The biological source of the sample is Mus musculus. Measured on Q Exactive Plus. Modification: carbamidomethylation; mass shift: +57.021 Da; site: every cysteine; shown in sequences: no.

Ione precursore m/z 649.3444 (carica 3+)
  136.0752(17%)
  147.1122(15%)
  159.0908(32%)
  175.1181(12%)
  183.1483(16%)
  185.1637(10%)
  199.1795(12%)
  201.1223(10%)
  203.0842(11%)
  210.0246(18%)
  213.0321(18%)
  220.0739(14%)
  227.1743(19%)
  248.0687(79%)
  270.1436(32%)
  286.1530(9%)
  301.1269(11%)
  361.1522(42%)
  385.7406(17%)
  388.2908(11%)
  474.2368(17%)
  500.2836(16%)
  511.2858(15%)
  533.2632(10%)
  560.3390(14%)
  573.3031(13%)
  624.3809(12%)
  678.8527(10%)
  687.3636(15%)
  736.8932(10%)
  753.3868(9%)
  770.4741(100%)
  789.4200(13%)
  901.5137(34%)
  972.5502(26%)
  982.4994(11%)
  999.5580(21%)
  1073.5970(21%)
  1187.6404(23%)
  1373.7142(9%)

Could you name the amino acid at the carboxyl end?
K (lysine).

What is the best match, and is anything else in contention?
SCLLVWNTAMPLGDKIK
Confidence: very strong, 99%

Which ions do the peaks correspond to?
147.11 -> y1, 159.09 -> imm. W, 199.18 -> int(LL-CO), 203.08 -> int(AM), 220.07 -> a2, 227.17 -> int(LL), 248.07 -> b2, 286.15 -> int(VW), 301.13 -> int(WN), 361.15 -> b3, 385.74 -> y7^2, 388.29 -> y3, 474.24 -> b4, 511.29 -> int(PLGDK), 560.34 -> y5, 573.30 -> b5, 678.85 -> y12-NH3^2, 687.36 -> y12^2, 736.89 -> y13^2, 770.47 -> y7, 901.51 -> y8, 972.55 -> y9, 1073.60 -> y10, 1187.64 -> y11, 1373.71 -> y12